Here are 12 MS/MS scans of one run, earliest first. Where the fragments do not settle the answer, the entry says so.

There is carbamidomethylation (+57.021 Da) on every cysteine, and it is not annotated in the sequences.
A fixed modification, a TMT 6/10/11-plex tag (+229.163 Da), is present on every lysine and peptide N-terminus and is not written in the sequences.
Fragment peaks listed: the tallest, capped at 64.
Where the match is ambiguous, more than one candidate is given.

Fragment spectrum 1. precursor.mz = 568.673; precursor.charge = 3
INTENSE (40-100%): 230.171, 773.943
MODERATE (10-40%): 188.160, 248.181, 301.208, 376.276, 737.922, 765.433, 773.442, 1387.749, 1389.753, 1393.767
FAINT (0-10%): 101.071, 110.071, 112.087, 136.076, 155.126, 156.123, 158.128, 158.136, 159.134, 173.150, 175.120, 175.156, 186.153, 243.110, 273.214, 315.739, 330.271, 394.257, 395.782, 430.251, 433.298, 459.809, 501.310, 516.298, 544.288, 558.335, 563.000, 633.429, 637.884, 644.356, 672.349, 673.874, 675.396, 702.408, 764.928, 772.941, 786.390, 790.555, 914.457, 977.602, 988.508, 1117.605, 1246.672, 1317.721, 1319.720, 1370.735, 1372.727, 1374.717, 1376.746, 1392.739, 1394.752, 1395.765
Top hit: GEGAQNQGKK
Estimated confidence: 90%
Neutral mass: 1702.997 Da
Peak assignments:
230.17  intact tag
376.28  y1
563.00  precursor-NH3(3+)
672.35  b5
544.29  b4
786.39  b6
101.07  imm(Q)
790.56  y3
644.36  a5
459.81  y4(2+)
516.30  a4
914.46  b7
395.78  y3(2+)

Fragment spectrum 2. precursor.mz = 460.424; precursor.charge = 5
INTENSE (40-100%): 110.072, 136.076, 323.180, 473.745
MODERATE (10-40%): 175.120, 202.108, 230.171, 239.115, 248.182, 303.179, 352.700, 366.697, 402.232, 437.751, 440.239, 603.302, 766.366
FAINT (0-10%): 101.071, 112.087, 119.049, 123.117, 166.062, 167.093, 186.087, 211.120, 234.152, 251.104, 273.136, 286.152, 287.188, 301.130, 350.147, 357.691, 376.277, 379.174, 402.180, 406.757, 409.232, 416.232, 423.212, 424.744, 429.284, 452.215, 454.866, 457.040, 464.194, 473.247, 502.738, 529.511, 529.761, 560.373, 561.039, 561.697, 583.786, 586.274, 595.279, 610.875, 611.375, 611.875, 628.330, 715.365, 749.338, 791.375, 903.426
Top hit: GRSDSVDYGQTHYYHQR
Estimated confidence: 99%
Neutral mass: 2297.084 Da
Peak assignments:
136.08  imm(Y)
473.75  b7(2+)
110.07  imm(H)
323.18  b4(2+)
766.37  y5
366.70  b5(2+)
230.17  intact tag
175.12  y1
603.30  y4
440.24  y3
303.18  y2
239.12  internal TH
416.23  b6(2+)
301.13  internal HY
273.14  internal HY-CO
101.07  imm(Q)
452.22  y6(2+)
903.43  y6
423.21  y3-NH3
357.69  b5-H2O(2+)
715.37  b5-NH3
583.79  b9(2+)
186.09  internal GQ
628.33  b4-NH3
112.09  imm(R-NH3)
286.15  y2-NH3
464.19  internal HYY
211.12  internal TH-CO
502.74  y7(2+)
749.34  y5-NH3
586.27  y4-NH3
595.28  y9(2+)
402.18  internal THY

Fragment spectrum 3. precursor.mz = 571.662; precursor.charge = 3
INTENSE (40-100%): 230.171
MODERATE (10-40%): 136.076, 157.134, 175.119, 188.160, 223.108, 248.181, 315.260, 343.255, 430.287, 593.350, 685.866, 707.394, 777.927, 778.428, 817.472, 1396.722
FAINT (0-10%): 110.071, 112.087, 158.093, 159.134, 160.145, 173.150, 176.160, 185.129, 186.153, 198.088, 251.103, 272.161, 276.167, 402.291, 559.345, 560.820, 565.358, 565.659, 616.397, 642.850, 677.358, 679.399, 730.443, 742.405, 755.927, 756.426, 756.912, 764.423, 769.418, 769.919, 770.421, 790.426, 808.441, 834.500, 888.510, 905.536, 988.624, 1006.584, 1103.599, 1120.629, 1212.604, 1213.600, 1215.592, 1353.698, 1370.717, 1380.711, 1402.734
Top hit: LSYNTASNKTR
Estimated confidence: 99%
Neutral mass: 1711.964 Da
Peak assignments:
230.17  intact tag
136.08  imm(Y)
430.29  b2
175.12  y1
593.35  b3
707.39  b4
343.26  b1
315.26  a1
685.87  y10(2+)
817.47  y5-NH3
223.11  internal SY-CO
808.44  b5
112.09  imm(R-NH3)
1120.63  y8
905.54  y6
834.50  y5
565.36  a3
1370.72  y10
276.17  y2
679.40  a4
1006.58  y7
888.51  y6-NH3
730.44  y4-NH3
251.10  internal SY
158.09  y1-NH3
677.36  y10-NH3(2+)
565.66  precursor-H2O(3+)
616.40  y3-NH3
1103.60  y8-NH3
1353.70  y10-NH3
560.82  y8(2+)
402.29  a2
790.43  b5-H2O

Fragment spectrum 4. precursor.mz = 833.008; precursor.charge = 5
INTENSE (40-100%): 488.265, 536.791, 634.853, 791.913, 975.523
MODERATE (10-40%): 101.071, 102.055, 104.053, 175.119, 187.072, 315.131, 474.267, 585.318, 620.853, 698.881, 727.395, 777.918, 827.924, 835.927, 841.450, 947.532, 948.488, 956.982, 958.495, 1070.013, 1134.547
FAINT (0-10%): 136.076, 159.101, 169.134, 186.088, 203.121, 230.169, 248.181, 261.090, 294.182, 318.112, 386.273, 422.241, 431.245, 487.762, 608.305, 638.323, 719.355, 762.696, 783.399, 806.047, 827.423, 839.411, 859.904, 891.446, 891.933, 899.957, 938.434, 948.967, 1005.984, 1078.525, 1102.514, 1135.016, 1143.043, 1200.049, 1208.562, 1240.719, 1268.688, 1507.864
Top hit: RPQYSNPPVQGEVMEGADNQGAGEQGRPVRQNM(+15.99)YR
Estimated confidence: 65%
Next best: RPQYSNPPVQGEVM(+15.99)EGADNQGAGEQGRPVRQNMYR - 25%
The doubt is over which residue is modified.
Neutral mass: 4160.004 Da
Peak assignments for the leading candidate:
488.27  b6(2+)
536.79  b7(2+)
975.52  b6
791.91  b12(2+)
634.85  b9(2+)
727.40  b11(2+)
698.88  b10(2+)
947.53  a6
585.32  b8(2+)
101.07  imm(Q)
104.05  imm(M)
958.50  b6-NH3
841.45  b13(2+)
102.06  imm(E)
315.13  internal QGE
175.12  y1
187.07  internal GE
608.31  internal PPVQGE
136.08  imm(Y)
230.17  intact tag
386.27  b1
431.25  b5(2+)
783.40  b12-NH3(2+)
839.41  y14(2+)
638.32  y10-NH3(2+)
422.24  b5-H2O(2+)
186.09  internal QG
294.18  internal PPV
1268.69  b9
318.11  internal MEG
261.09  internal ME

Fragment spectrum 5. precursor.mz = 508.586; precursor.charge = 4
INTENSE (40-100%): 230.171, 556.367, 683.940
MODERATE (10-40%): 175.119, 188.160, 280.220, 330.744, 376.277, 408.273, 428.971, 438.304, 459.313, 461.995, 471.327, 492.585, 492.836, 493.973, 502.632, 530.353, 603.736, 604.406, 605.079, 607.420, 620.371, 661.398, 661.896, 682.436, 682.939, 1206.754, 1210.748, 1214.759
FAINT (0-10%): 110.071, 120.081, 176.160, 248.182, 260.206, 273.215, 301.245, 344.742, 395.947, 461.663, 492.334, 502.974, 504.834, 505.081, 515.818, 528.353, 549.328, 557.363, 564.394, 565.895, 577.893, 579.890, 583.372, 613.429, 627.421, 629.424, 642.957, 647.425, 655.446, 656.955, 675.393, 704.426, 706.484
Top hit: KTPAKVVPM(+15.99)K
Estimated confidence: 90%
Neutral mass: 2030.315 Da
Peak assignments:
230.17  intact tag
556.37  y3-CH4SO
492.59  precursor-CH4SO(4+)
492.84  precursor-CH4SO(4+) M+1
376.28  y1
438.30  b6(3+)
471.33  b7(3+)
620.37  y3
607.42  b5(2+)
459.31  y2-CH4SO
344.74  b2(2+)
656.96  b6(2+)
706.48  b7(2+)

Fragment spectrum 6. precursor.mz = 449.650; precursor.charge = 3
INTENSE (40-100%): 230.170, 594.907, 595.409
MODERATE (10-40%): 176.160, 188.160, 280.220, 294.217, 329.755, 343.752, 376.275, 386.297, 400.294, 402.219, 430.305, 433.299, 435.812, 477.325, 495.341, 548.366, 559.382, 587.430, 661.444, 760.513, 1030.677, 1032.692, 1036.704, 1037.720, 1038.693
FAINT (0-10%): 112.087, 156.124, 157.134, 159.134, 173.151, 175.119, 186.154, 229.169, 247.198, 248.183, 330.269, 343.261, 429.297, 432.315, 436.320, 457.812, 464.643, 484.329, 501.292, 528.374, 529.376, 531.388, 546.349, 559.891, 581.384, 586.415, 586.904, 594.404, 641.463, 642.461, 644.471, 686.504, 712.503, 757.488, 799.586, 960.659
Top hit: none found
Neutral mass: 1345.928 Da

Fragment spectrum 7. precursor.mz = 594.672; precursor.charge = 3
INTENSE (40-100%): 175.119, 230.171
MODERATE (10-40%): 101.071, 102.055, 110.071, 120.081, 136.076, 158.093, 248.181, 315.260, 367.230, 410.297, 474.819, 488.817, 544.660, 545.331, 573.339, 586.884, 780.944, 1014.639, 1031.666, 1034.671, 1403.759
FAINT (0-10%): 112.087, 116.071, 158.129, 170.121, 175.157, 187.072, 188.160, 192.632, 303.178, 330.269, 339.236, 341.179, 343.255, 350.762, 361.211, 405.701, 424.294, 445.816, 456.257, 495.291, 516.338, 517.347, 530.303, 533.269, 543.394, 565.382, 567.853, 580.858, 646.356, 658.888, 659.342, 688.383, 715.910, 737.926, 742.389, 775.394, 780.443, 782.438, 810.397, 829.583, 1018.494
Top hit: IKFEM(+15.99)EQNLR
Estimated confidence: 85%
Neutral mass: 1780.994 Da
Peak assignments:
230.17  intact tag
175.12  y1
573.34  precursor-CH4SO(3+)
120.08  imm(F)
101.07  imm(Q)
102.06  imm(E)
488.82  b4(2+)
315.26  a1
158.09  y1-NH3
112.09  imm(R-NH3)
530.30  y4
343.26  b1
742.39  y6-CH4SO
659.34  y5
424.29  b3(2+)
1018.49  y8-CH4SO
350.76  b2(2+)

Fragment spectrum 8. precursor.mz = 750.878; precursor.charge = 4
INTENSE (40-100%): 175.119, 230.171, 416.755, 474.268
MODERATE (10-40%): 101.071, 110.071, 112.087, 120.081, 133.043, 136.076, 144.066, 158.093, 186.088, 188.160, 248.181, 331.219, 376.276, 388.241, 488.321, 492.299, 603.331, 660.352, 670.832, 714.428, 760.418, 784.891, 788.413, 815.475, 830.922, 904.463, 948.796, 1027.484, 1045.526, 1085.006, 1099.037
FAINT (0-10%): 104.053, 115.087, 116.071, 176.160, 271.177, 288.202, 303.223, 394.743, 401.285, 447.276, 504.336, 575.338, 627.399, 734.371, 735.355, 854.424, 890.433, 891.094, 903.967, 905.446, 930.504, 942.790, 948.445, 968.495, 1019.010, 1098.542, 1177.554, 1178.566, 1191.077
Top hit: TGSQGQCTQVRVEFMDDTSRSIIR
Estimated confidence: 99%
Neutral mass: 2999.483 Da
Peak assignments:
230.17  intact tag
175.12  y1
416.76  y7(2+)
474.27  y8(2+)
101.07  imm(Q)
660.35  b5
488.32  y4
133.04  imm(C(cam))
120.08  imm(F)
603.33  b4
788.41  b6
714.43  y6-NH3
815.48  y7-NH3
830.92  b13(2+)
158.09  y1-NH3
1027.48  b16(2+)
904.46  b14(2+)
1085.01  b17(2+)
388.24  b2
186.09  internal QG
784.89  y13(2+)
331.22  b1
1045.53  y9-NH3
1099.04  y18-NH3(2+) M+1
670.83  y11(2+)
112.09  imm(R-NH3)
760.42  a6
948.45  b7
271.18  y2-NH3
735.36  y12(2+)
575.34  a4
627.40  y5-NH3
303.22  a1
104.05  imm(M)
288.20  y2
854.42  y14-NH3(2+)
930.50  y8-NH3
1178.57  b9 M+1
1191.08  y20-NH3(2+)
447.28  a3
1098.54  y18-NH3(2+)
1177.55  b9
903.97  y15-NH3(2+)
942.79  b23(3+)
401.29  y3

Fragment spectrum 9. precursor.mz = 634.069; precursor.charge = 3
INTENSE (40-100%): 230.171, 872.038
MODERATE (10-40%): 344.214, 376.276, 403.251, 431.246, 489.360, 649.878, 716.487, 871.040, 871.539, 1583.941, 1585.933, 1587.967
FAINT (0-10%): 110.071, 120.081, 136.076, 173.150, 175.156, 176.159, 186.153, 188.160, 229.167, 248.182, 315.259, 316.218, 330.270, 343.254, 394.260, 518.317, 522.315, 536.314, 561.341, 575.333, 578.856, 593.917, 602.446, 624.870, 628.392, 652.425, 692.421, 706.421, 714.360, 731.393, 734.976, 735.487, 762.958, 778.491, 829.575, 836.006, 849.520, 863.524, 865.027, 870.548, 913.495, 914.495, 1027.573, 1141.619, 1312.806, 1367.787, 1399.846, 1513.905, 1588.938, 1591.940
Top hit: NSPGEKINLLK
Estimated confidence: 99%
Neutral mass: 1899.185 Da
Peak assignments:
230.17  intact tag
376.28  y1
489.36  y2
344.21  b1
431.25  b2
649.88  b8(2+)
716.49  y4
403.25  a2
706.42  b9(2+)
628.39  precursor-NH3(3+)
536.31  b6(2+)
602.45  y3
829.58  y5
316.22  a1
714.36  b5
593.92  y6(2+)
762.96  b10(2+)

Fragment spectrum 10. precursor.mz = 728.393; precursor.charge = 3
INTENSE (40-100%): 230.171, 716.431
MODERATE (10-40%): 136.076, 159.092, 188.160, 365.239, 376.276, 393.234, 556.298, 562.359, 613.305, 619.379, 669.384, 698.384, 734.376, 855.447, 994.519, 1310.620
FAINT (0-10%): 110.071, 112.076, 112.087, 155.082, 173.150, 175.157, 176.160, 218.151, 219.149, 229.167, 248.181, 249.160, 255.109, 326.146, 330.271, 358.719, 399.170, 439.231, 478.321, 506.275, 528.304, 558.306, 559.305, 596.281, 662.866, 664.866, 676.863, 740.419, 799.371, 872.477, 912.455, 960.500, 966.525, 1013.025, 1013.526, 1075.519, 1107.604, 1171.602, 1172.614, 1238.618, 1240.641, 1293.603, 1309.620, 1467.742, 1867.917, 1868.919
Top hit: YYIADRLNNDPGWK
Estimated confidence: 99%
Neutral mass: 2182.157 Da
Peak assignments:
230.17  intact tag
716.43  y4
734.38  b10(2+)
376.28  y1
556.30  b2
393.23  b1
669.38  b3
619.38  y3
159.09  imm(W)
855.45  b5
136.08  imm(Y)
365.24  a1
562.36  y2
994.52  b6-NH3
740.42  b4
664.87  y9(2+)
1467.74  b10
528.30  a2
506.28  b6(2+)
155.08  internal PG
112.09  imm(R-NH3)
676.86  b9(2+)
358.72  y4(2+)
1107.60  b7-NH3

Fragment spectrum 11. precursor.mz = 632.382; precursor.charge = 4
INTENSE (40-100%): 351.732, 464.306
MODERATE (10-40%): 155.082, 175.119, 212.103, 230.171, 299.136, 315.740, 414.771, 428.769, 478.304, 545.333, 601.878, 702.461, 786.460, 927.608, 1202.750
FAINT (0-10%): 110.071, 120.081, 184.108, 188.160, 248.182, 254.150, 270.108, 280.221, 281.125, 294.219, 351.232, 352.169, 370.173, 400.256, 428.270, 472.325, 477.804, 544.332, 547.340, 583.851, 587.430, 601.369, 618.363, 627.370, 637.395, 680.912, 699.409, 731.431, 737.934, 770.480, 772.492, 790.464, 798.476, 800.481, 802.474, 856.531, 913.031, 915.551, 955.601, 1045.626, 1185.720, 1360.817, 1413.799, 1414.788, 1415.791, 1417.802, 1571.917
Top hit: KDPGVPNSAPFKEALLR
Estimated confidence: 99%
Neutral mass: 2525.499 Da
Peak assignments:
351.73  b2(2+)
230.17  intact tag
428.77  b4(2+)
786.46  y12(2+)
175.12  y1
478.30  b5(2+)
601.88  y8(2+)
212.10  internal PN
1202.75  y8
299.14  internal PNS
702.46  b2
927.61  a5
155.08  internal PG
737.93  y11(2+)
472.33  y4
955.60  b5
583.85  b7(2+)
856.53  b4
1571.92  y12
627.37  b8(2+)
680.91  y10(2+)
913.03  y15(2+)
281.13  internal PNS-H2O
601.37  y5
370.17  internal PNSA
120.08  imm(F)
184.11  internal PN-CO
731.43  internal PFKE
1185.72  y8-NH3
637.40  y9(2+)
587.43  b1
254.15  internal PGV
294.22  b1(2+)
915.55  internal PFKEAL
618.36  b8-H2O(2+)
270.11  internal DPG
400.26  b3(2+)
1360.82  y10

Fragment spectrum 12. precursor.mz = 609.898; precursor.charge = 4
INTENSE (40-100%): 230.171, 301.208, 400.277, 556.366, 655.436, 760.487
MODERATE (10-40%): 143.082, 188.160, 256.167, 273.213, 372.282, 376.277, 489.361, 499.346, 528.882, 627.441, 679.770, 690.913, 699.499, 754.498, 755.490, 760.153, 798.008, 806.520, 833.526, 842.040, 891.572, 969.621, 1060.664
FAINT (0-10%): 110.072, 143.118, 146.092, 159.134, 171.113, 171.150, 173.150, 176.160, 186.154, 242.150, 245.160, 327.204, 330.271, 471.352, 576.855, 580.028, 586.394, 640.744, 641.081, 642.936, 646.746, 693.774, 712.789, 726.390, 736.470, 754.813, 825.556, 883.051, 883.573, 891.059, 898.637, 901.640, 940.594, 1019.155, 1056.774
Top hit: AVVGVVAGGGRIDKPILK
Estimated confidence: 99%
Neutral mass: 2435.563 Da
Peak assignments:
230.17  intact tag
556.37  b4
655.44  b5
400.28  b2
301.21  b1
699.50  y4
376.28  y1
690.91  b13(2+)
528.88  y5(2+)
842.04  y12(2+)
489.36  y2
969.62  y15(2+)
499.35  b3
891.57  y13(2+)
273.21  a1
627.44  a5
754.50  b6
372.28  a2
806.52  y11(2+)
833.53  y12-NH3(2+)
256.17  internal VVG
679.77  y16(3+)
798.01  y11-NH3(2+)
1019.16  y16(2+)
171.11  internal VA
586.39  y6(2+)
143.12  internal VA-CO
642.94  y7(2+)
646.75  y15(3+)
471.35  a3
712.79  y17(3+)
576.86  b11(2+)
883.05  y13-NH3(2+)
327.20  internal GVVA
580.03  b14(3+)

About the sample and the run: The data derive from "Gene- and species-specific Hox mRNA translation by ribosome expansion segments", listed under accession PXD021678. Organism: Mus musculus. The sample: strain: C3H/10T1/2; material: cell lysate; extract: 4xS1m aptamer RNA pulldown, RNase A eluate. Proteins were proteolysed with trypsin. Instrument: LTQ Orbitrap Elite, HCD.